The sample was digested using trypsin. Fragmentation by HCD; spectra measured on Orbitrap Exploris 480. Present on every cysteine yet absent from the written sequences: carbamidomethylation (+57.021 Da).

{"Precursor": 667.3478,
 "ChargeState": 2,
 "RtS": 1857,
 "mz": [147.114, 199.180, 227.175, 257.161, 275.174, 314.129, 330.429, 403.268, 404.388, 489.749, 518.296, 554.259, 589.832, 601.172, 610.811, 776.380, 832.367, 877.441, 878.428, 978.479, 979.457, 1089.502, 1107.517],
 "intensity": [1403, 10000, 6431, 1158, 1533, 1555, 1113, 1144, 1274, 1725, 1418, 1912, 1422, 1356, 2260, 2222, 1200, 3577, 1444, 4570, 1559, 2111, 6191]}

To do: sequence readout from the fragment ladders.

The precursor appears at m/z 667.3478 with charge 2+; its neutral mass is 1332.681 Da.

Reading from the C-terminal end, the y series starts at water plus a proton (19.018):
y1 147.114: +128.096 = K
y2 275.174: +128.060 = Q
y3 403.268: +128.094 = K
y4 518.296: +115.028 = D
y6 776.380: +258.084 = possibly E + E
y7 877.441: +101.061 = T
y8 978.479: +101.038 = T
y9 1107.517: +129.038 = E
The last y ion falls 226.17 short of MH+, which corresponds to possibly L/I + L/I

Together the steps give [226.17]ETT[258.084]DKQK, with each open stretch written as its mass.

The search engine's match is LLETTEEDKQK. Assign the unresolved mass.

Gap 226.17 -> LL (226.168)
Gap 258.084 -> EE (258.085)
Total: 1332.677 Da calculated, 1332.681 Da from the precursor.

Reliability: confident, 99%
Annotated peaks: 199.180 = a2 | 227.175 = b2 | 1107.517 = y9 | 978.479 = y8 | 877.441 = y7 | 610.811 = y10^2 | 776.380 = y6 | 1089.502 = y9-H2O | 554.259 = y9^2 | 489.749 = y8^2 | 275.174 = y2 | 518.296 = y4 | 147.114 = y1 | 257.161 = y2-H2O | 403.268 = y3